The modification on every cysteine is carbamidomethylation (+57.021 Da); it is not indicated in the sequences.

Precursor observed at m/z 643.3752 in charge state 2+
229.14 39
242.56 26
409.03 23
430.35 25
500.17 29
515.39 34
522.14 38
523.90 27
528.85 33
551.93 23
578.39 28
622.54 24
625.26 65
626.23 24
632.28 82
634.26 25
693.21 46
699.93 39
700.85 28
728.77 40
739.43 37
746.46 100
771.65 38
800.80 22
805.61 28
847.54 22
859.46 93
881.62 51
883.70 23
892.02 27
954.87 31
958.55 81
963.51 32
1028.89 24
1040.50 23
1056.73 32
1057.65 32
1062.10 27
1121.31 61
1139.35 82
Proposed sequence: EVVVINSVEGIK
How sure: almost certain, 99%
Formula: C57H100N14O19 | Matched intensity: 32% | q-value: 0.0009 | Protein: Prophage P1 protein 2, mitogenic factor, cell surface lipoprotein (lp_0625, F9UL89) | Residues: 266-277 | Taxon: Lactiplantibacillus plantarum | Measured neutral mass: 1284.736 Da | Residues whose order the peaks leave open: E1-V2, S7-K12
Assigned peaks: {"632.28": "y6", "746.46": "y7", "859.46": "y8", "430.35": "y8++", "958.55": "y9", "1057.65": "y10", "229.14": "b2", "1040.50": "y10-NH3", "634.26": "prec-H2O++"}

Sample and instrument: Sampled organism(s): Lactiplantibacillus plantarum WCFS1. Experimental condition: strain: WCFS1; material: culture supernatant proteins; medium: chemically defined medium; extract: TCA precipitation, SDS-PAGE gel slices; genotype: lgt deletion mutant; fraction: gel slice 5. enzyme=trypsin. The measurements used LTQ Orbitrap as the mass spectrometer and CID for fragmentation. Fragment tolerance: 0.5 m/z.